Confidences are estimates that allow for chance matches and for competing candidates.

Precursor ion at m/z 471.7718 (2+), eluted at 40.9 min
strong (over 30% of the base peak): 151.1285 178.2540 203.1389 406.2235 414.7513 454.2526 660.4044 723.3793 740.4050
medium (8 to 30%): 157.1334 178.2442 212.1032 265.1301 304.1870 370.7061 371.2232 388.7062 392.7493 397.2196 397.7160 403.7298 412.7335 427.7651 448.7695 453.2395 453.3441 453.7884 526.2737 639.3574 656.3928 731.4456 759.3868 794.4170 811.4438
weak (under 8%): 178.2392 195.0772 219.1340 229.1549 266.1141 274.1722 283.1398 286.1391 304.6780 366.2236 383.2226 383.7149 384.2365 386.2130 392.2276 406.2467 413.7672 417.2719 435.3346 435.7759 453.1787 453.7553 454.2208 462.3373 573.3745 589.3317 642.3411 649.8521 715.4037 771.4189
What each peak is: 203.14 y2 +AL | 304.19 y3 +T | 417.27 y4 +L | 573.37 y5 +R | 660.40 y6 +S | 731.45 y7 +A | 366.22 y7^2 | 414.75 y8^2 +P | 212.10 b2 +NP | 283.14 b3 +A | 526.27 b5 +SR | 639.36 b6 +L | 740.41 b7 +T | 370.71 b7^2 | 811.44 b8 +A | 406.22 b8^2 | 195.08 b2-NH3 | 265.13 b3-H2O | 266.11 b3-NH3 | 723.38 b7-NH3 | 794.42 b8-NH3 | 397.22 b8-H2O^2 | 397.72 b8-NH3^2
Proposed peptide: NPASRLTAL
Reliability: almost certain, 99%
Lower-ranked matches: n/a
Chemical formula: C40H71N13O13; Share of listed intensity explained: 53%; Cleavages seen: 8 of 8; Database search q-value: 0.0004; Order not shown by the fragments: none

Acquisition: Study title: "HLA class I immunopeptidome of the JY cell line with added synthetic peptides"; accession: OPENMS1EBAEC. Sample species: Homo sapiens. The sample: strain: JY cell line. Enzyme: none (no digestion step). Ion dissociation was performed by CID.